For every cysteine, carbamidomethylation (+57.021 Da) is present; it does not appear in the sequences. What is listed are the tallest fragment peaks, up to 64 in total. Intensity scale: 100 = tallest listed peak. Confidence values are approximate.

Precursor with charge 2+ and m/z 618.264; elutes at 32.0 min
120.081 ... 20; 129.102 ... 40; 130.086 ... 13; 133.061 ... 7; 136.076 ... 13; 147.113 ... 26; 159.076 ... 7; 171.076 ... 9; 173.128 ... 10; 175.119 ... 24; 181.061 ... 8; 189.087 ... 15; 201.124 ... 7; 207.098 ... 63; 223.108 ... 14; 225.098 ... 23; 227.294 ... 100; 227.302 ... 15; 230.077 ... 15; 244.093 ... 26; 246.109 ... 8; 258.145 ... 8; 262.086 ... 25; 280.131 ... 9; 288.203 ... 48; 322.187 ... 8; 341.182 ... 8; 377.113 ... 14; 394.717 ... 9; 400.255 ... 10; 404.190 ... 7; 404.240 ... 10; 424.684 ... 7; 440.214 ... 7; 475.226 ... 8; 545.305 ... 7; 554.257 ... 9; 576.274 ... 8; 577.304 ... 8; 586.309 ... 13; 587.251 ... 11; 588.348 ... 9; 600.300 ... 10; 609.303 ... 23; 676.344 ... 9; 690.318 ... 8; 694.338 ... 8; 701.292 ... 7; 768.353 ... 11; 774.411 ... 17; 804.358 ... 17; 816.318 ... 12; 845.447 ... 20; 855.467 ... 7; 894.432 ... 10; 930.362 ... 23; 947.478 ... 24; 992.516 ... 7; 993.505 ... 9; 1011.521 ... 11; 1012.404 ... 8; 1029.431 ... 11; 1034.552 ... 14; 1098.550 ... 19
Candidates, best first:
1. NM(ox)DPLNDNVTS (very high, 99%)
Mods: oxidation on M2
Chemical formula: C48H78N14O22S
Matched intensity: 19%
Backbone bonds with an ion: 7 of 10
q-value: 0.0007
From protein: Myosin-11 (MYH11, P35749)
Taxon: Homo sapiens
Neutral mass: 1234.513 Da
Termini: one end was not made by the enzyme
Peak identities:
  189.09 y2-H2O
  207.10 y2
  262.09 b2
  377.11 b3
  587.25 b5
  701.29 b6
  816.32 b7
  930.36 b8
  1012.40 b9-NH3
  1029.43 b9

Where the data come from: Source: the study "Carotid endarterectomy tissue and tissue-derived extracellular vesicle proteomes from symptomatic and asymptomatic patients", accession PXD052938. The sample material stems from Homo sapiens. The peptides come from proteins digested with trypsin. The measurements used Orbitrap Exploris 480 as the mass spectrometer and HCD for fragmentation.